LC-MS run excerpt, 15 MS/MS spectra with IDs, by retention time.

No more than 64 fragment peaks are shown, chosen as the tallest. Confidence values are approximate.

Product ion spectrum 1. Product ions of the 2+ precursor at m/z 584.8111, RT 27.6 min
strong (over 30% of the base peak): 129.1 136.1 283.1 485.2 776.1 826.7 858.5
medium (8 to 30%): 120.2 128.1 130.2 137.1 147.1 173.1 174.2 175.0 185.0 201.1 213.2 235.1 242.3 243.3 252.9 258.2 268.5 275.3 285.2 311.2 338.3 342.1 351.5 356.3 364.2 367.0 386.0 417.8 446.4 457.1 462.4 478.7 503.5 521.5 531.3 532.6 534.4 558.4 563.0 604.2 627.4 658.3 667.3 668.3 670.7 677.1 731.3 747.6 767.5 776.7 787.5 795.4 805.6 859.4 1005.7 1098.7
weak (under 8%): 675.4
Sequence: YFAEHFVKK
P(correct): 99%
PTMs: none | Mass error: -0.0 ppm | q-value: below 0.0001 | Neutral mass: 1167.608 Da
Assigned peaks: Imm-F = 120.2, y1-H2O = 129.1, y1 = 147.1, y2-NH3 = 258.2, y2 = 275.3, a2 = 283.1, b2 = 311.2, y3-H2O = 356.3, b3-H2O = 364.2, y4 = 521.5, y5 = 658.3, y6 = 787.5, b6 = 795.4, y7 = 858.5, y7 isotope = 859.4, y8 = 1005.7

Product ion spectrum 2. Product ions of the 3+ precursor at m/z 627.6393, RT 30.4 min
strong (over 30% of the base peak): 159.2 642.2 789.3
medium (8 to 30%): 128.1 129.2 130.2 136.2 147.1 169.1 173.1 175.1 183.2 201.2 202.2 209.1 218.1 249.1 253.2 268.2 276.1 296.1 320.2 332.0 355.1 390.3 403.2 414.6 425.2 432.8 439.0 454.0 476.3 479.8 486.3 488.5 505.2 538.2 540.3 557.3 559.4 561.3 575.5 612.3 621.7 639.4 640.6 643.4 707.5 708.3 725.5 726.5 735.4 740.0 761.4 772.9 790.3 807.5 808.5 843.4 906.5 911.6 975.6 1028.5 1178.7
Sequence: VTM[+15.9949]KYPAVWM[+15.9949]TGEHAK
P(correct): 99%
PTMs: oxidation on M3 and oxidation on M10 | Mass error: -0.0 ppm | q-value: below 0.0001 | Neutral mass: 1879.896 Da
Assigned peaks: y1-H2O = 129.2, Imm-Y = 136.2, y1 = 147.1, Imm-W = 159.2, a2 = 173.1, b2-H2O = 183.2, b2 = 201.2, y2 = 218.1, y3 = 355.1, b8 2+ = 454.0, b4 = 476.3, y8 2+ = 488.5, y14 3+ = 561.3, b5 = 639.4, y6 = 642.2, y6 isotope = 643.4, y7 = 789.3, y7 isotope = 790.3, b7 = 807.5, b7 isotope = 808.5, b8 = 906.5, y8 = 975.6

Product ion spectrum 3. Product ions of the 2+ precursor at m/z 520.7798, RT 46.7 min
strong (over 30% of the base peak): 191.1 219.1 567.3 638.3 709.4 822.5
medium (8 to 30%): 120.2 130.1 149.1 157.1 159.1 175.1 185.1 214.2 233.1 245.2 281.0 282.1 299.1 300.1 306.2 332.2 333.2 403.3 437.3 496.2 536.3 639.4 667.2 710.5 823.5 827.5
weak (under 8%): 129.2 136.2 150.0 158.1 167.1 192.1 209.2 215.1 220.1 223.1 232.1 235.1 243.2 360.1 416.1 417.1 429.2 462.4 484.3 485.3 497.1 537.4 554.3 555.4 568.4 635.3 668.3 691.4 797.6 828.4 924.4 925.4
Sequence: AFLAAAYASR
P(correct): 99%
PTMs: none | Mass error: -0.0 ppm | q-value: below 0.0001 | Neutral mass: 1039.545 Da
Assigned peaks: Imm-F = 120.2, Imm-Y = 136.2, y1-H2O = 157.1, y1 = 175.1, a2 = 191.1, b2 = 219.1, y2-NH3 = 245.2, b3 = 332.2, y3 = 333.2, b4 = 403.3, y4 = 496.2, y4 isotope = 497.1, y5 = 567.3, y5 isotope = 568.4, y6 = 638.3, y6 isotope = 639.4, y7 = 709.4, y7 isotope = 710.5, y8 = 822.5, y8 isotope = 823.5

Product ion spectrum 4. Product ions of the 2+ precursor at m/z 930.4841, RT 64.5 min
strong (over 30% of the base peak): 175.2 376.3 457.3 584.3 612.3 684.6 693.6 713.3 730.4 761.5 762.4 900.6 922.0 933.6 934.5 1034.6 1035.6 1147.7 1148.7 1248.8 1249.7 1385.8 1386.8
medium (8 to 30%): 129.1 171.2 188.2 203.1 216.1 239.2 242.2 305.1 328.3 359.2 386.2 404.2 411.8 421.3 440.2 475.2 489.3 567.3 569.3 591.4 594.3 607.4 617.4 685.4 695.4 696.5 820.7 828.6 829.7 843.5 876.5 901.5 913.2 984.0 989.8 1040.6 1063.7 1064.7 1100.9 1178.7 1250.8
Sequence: TTSNAHTLTGDGLGIVFR
P(correct): 99%
PTMs: none | Mass error: -0.0 ppm | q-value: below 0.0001 | Neutral mass: 1858.954 Da
Assigned peaks: y1 or a2 = 175.2, b2 = 203.1, y2-NH3 = 305.1, b4-H2O = 386.2, b4 = 404.2, y3 = 421.3, b5-H2O = 457.3, b5 = 475.2, a6 = 584.3, y5 = 591.4, b6-H2O = 594.3, b6 = 612.3, a7 = 685.4, y13 2+ = 693.6, b7-H2O = 695.4, b7 = 713.3, y7 = 761.5, y7 isotope = 762.4, y16 2+ = 829.7, b17 2+ = 843.5, y8 = 876.5, y9 = 933.6, y9 isotope = 934.5, y10 = 1034.6, y10 isotope = 1035.6, y11 = 1147.7, y12 = 1248.8, y12 isotope = 1249.7, y13 = 1385.8, y13 isotope = 1386.8

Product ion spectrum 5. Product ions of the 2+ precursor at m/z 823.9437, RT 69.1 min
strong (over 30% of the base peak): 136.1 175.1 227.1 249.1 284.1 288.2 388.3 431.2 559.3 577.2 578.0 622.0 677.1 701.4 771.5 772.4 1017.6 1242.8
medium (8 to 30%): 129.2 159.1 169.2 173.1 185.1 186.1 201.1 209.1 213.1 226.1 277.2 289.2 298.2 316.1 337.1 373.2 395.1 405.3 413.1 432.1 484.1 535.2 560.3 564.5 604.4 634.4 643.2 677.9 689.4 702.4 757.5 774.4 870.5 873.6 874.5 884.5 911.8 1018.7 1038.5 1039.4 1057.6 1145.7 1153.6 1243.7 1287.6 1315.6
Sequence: YIQPQFVHVFVGGR
P(correct): 99%
PTMs: none | Mass error: -0.0 ppm | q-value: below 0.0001 | Neutral mass: 1645.873 Da
Assigned peaks: y1 = 175.1, a2 = 249.1, b2 = 277.2, y3 = 289.2, y4 = 388.3, b3 = 405.3, y5 = 535.2, y11 2+ = 622.0, y6 = 634.4, y7 = 771.5, y8 = 870.5, y9 = 1017.6, y9 isotope = 1018.7, y10 = 1145.7, y11 = 1242.8, y11 isotope = 1243.7

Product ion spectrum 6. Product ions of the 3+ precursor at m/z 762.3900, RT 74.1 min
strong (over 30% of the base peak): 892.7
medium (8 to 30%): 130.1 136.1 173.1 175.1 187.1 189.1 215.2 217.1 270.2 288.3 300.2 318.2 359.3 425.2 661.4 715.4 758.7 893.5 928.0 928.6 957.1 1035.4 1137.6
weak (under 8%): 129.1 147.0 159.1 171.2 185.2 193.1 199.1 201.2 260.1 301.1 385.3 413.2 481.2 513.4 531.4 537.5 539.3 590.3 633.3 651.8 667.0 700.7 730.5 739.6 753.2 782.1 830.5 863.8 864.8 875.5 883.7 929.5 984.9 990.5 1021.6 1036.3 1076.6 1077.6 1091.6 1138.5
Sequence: SETLAPNIRPDC[+57.0215]TDALTAALR
P(correct): 99%
PTMs: carbamidomethylation on C12 | Mass error: +0.0 ppm | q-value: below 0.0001 | Neutral mass: 2284.148 Da
Assigned peaks: y1 = 175.1, a2 = 189.1, b2-H2O = 199.1, b2 = 217.1, y2-H2O = 270.2, y2 = 288.3, b3-H2O = 300.2, b3 = 318.2, y3 = 359.3, y5-H2O = 513.4, y5 = 531.4, y7 = 715.4, y13 2+ = 730.5, y8 = 830.5, y16 2+ = 892.7, y17 2+ = 928.0, y19 2+ = 1035.4, y10 = 1091.6

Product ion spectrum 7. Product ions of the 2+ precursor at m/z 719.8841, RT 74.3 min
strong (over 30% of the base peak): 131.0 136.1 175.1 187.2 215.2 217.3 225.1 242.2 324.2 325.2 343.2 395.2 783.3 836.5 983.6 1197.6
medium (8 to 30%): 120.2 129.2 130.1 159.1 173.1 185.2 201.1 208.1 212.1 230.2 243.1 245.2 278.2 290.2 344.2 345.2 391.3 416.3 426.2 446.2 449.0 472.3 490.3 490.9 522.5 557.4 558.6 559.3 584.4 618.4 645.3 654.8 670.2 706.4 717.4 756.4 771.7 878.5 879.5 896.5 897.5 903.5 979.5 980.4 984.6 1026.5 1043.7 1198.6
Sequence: IQTIFGGTTEIMK
P(correct): 99%
PTMs: none | Mass error: -0.1 ppm | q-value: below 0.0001 | Neutral mass: 1437.754 Da
Assigned peaks: Imm-F = 120.2, y1-H2O = 129.2, b2-NH3 = 225.1, b2 = 242.2, y2 = 278.2, b3 = 343.2, y3 = 391.3, b7 = 717.4, y8 = 836.5, y9 = 983.6, y9 isotope = 984.6, y11 = 1197.6, y11 isotope = 1198.6

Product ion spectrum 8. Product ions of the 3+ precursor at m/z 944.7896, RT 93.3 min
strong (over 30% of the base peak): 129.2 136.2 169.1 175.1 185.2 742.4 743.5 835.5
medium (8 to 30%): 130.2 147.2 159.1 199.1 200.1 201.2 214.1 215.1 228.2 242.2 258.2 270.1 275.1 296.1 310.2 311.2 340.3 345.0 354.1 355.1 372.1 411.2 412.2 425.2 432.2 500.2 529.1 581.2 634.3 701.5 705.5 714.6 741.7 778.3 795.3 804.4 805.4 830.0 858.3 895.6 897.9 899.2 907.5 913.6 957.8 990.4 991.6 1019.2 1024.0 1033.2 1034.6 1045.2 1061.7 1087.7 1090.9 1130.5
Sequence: EYGVSQMPVVGAEPPVMAGEVAGSVSER
P(correct): 90%
PTMs: none | Mass error: -0.0 ppm | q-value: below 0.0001 | Neutral mass: 2831.347 Da
Assigned peaks: Imm-Y = 136.2, y1 = 175.1, b2-H2O = 275.1, y6 = 634.3, y7 = 705.5, y15 2+ = 743.5, b7-NH3 = 778.3, b7 = 795.3, y8 = 804.4, y10 = 990.4, b9 = 991.6, b11-NH3 = 1130.5

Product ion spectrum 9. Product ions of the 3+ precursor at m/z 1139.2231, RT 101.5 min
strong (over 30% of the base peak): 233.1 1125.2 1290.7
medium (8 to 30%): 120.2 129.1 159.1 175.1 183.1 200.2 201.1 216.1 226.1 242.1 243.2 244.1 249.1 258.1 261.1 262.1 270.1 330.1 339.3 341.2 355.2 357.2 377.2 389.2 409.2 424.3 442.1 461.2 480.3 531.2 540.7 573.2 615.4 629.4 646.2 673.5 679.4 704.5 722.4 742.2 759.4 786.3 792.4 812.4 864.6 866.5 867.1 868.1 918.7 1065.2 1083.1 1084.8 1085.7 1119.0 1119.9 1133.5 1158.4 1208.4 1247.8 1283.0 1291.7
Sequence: FLSQNMMAAEQFTGQPGSTVPLKETIEAFDK
P(correct): 90%
PTMs: none | Mass error: -0.0 ppm | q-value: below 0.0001 | Neutral mass: 3414.647 Da
Assigned peaks: Imm-F = 120.2, y1-H2O = 129.1, a2 = 233.1, b2 = 261.1, y3 = 409.2, y4 = 480.3, b5-NH3 = 573.2, y6 = 722.4, y16 2+ = 866.5, y20 2+ = 1083.1, precursor-H2O 3+ = 1133.5, y11 = 1290.7, y11 isotope = 1291.7

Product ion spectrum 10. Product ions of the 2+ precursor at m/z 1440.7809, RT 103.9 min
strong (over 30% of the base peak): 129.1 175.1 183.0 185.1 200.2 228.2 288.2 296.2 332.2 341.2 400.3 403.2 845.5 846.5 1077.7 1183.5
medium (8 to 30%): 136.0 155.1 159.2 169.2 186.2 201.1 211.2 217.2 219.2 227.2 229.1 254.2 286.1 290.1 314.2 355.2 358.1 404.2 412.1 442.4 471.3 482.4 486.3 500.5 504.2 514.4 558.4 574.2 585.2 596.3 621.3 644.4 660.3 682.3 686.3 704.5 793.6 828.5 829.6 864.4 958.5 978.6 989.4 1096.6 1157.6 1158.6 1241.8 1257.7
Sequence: IAFALPDKYFDKVDVTVIPPFTDLR
P(correct): 90%
PTMs: none | Mass error: -0.0 ppm | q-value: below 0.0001 | Neutral mass: 2879.547 Da
Assigned peaks: Imm-Y = 136.0, y1 = 175.1, b2 = 185.1, y2 = 288.2, b3-H2O = 314.2, b3 = 332.2, y3 or b4 = 403.2, y4 = 504.2, a8 = 828.5, y7 = 845.5, y8 = 958.5, y10 = 1158.6, y20 2+ = 1183.5, y11 = 1257.7

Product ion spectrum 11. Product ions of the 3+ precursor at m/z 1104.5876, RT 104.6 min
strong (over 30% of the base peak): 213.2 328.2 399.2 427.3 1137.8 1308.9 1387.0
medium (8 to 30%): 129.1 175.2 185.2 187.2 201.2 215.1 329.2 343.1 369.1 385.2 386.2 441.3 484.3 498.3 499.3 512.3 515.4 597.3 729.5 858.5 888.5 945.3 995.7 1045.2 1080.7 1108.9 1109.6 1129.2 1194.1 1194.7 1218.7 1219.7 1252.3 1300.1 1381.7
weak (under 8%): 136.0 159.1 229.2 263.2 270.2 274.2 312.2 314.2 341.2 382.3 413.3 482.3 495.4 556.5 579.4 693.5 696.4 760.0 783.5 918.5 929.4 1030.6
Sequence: VLDVIGVNDIGGAVTIGLSHYSTTAEVDQLVR
P(correct): 99%
PTMs: none | Mass error: +0.0 ppm | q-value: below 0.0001 | Neutral mass: 3310.741 Da
Assigned peaks: Imm-Y = 136.0, y1 = 175.2, a2 = 185.2, b2 = 213.2, y2 = 274.2, b3 = 328.2, b4 = 427.3, y4-NH3 = 498.3, a5 = 512.3, y4 = 515.4, b6-H2O = 579.4, b6 = 597.3, b7 = 696.4, y6 = 729.5, y7 = 858.5, y16 2+ or b19-H2O 2+ = 888.5, y8 = 929.4, y17 2+ = 945.3, y18 2+ = 995.7, y9 = 1030.6, y19 2+ = 1045.2, y20 2+ = 1080.7, y21 2+ = 1108.9, y22 2+ = 1137.8, y23 2+ = 1194.1, y11 = 1218.7, y11 isotope = 1219.7, y25 2+ = 1308.9, y12 = 1381.7, y27 2+ = 1387.0

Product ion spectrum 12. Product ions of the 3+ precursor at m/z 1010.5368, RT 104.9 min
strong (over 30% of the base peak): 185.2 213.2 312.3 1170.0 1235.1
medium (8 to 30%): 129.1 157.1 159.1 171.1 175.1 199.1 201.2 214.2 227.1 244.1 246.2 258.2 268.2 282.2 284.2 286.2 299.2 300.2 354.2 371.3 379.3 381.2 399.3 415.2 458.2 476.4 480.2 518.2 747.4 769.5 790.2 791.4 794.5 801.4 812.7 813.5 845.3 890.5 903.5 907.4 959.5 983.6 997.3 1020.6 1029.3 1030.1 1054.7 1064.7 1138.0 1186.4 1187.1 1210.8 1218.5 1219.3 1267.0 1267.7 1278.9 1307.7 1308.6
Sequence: VLVVSPPPLAPM[+15.9949]PHPWFQLIFEGGEQK
P(correct): 90%
PTMs: oxidation on M12 | Mass error: +0.0 ppm | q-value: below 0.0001 | Neutral mass: 3028.589 Da
Assigned peaks: y1-H2O = 129.1, Imm-W = 159.1, a2 = 185.2, b2 = 213.2, y2-NH3 = 258.2, a3 = 284.2, b3 = 312.3, y5 = 518.2, y13 2+ = 790.2, y7 = 794.5, y21 3+ = 812.7, y8-NH3 = 890.5, y8 or y15 2+ = 907.4, y9 = 1020.6, y17 2+ = 1029.3, y18 2+ = 1064.7, y20 2+ = 1170.0, y21 2+ = 1218.5, y22 2+ = 1267.0

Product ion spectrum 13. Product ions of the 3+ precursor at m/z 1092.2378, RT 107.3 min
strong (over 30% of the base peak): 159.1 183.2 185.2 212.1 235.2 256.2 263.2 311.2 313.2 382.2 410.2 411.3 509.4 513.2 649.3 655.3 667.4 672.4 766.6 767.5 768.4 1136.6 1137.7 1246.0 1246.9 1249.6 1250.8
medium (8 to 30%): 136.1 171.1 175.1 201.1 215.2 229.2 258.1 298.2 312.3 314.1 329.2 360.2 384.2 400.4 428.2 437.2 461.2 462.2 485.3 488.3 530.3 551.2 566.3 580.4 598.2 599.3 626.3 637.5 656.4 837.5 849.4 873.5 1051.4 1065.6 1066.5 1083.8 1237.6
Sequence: AALSTGNGLPNVVVTGVAMTTALATDAESTWKK
P(correct): 90%
PTMs: none | Mass error: +0.0 ppm | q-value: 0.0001 | Neutral mass: 3273.692 Da
Assigned peaks: Imm-W = 159.1, b3 = 256.2, y3 = 461.2, b7-NH3 or b13 2+ = 598.2, y5 = 649.3, b8 = 672.4, y7 = 849.4, y9 = 1065.6, y10 = 1136.6, y10 isotope = 1137.7, y24 2+ = 1246.0, y11 = 1249.6

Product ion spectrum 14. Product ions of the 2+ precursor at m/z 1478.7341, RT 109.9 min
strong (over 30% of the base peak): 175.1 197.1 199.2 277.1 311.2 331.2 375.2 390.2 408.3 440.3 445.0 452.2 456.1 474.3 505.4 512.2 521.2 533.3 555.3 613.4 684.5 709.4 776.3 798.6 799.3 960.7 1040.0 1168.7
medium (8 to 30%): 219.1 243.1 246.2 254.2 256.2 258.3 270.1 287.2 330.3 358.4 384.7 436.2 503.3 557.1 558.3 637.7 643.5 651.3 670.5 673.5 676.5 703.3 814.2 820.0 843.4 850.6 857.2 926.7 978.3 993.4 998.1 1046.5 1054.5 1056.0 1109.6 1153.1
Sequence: EFMLDEPASLAGVDEALEQINPLVEAR
P(correct): 90%
PTMs: none | Mass error: +0.0 ppm | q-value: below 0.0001 | Neutral mass: 2955.454 Da
Assigned peaks: y1 = 175.1, y2 = 246.2, b2 = 277.1, y3 = 375.2, b3-H2O = 390.2, b3 = 408.3, y4 = 474.3, b4-H2O = 503.3, b4 = 521.2, y6 = 684.5, y7 = 798.6, y10 = 1168.7

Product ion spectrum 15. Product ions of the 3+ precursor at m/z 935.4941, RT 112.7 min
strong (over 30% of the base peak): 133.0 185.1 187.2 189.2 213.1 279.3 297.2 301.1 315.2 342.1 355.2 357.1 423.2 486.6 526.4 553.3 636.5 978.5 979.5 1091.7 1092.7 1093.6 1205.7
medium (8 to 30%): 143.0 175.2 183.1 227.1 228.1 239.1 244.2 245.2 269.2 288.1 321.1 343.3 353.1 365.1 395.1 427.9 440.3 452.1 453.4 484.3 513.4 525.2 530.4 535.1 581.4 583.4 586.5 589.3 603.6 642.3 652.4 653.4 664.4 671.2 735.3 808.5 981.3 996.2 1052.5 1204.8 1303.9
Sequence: STGETLLIDAANDAEVIIGLVEQHAPK
P(correct): 90%
PTMs: none | Mass error: +0.0 ppm | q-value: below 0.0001 | Neutral mass: 2803.460 Da
Assigned peaks: b2 = 189.2, y2-NH3 or y4 2+ = 227.1, b3-H2O = 228.1, y2 = 244.2, y3-H2O = 297.2, y3 = 315.2, y6 2+ = 355.2, b4-H2O = 357.1, y4 = 452.1, b6 = 589.3, b13-H2O 2+ = 642.3, y12 2+ = 652.4, y19 3+ = 664.4, y7 = 808.5, y9 = 978.5, y9 isotope = 979.5, y20 2+ = 1052.5, y10 = 1091.7, y11 = 1204.8, y12 = 1303.9

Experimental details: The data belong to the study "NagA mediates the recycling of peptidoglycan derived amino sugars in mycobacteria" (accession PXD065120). Species: Mycolicibacterium smegmatis. Cells grown in 7H9 to OD600 0.8, lysed by lysozyme, bead-beating and sonication; proteins run briefly on SDS-PAGE, in-gel trypsin digestion; nanoLC on Orbitrap Fusion, HCD, label-free. Conditions of this sample: material: whole cells; medium: Middlebrook 7H9; time: mid-exponential phase (OD600 0.8); genotype: wild type. The protein sample was treated with trypsin for digestion. Data acquired on Orbitrap Fusion. Fragment tolerance: 0.5 m/z.